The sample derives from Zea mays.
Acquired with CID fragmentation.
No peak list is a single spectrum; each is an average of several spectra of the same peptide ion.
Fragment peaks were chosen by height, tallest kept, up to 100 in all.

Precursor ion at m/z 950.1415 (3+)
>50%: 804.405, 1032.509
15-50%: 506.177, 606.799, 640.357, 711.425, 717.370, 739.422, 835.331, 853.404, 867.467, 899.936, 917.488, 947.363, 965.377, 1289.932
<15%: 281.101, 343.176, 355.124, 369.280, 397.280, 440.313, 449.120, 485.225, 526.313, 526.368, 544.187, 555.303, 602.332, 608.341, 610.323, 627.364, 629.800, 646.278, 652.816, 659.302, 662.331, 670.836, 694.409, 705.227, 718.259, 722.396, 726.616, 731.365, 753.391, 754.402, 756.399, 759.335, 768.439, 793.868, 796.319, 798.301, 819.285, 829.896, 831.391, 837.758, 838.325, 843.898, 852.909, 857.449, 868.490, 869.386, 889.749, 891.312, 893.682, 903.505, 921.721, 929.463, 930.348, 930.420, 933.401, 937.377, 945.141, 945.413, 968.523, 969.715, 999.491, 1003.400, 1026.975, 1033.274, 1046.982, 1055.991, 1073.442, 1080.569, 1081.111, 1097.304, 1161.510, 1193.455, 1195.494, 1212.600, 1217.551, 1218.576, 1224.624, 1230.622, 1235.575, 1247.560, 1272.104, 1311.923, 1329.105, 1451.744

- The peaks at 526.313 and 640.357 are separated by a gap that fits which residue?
  Gap of 114.044 observed, consistent with residue mass 114.043 for asparagine (N).

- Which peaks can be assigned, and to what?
  602.33 is y5; 717.37 is y6 +D; 804.41 is y7 +S; 917.49 is y8 +L; 1032.51 is y9 +D; 1026.98 is y18(2+); 397.28 is b4; 526.31 is b5 +E; 640.36 is b6 +N; 739.42 is b7 +V; 867.47 is b9 +GA; 968.52 is b10 +T; 1212.60 is b12 +ED; 1046.98 is y19-17(2+); 1217.55 is y22-18(2+); 722.40 is b7-17; 1080.57 is b11-17; 369.28 is a4; 711.43 is a7; 506.18 is internal DQFD

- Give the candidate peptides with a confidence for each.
  1) IAVIENVGATEDQFDTIDLSDNEIVK | near certain

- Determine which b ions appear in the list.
  b4, b5, b6, b7, b9, b10 and b12.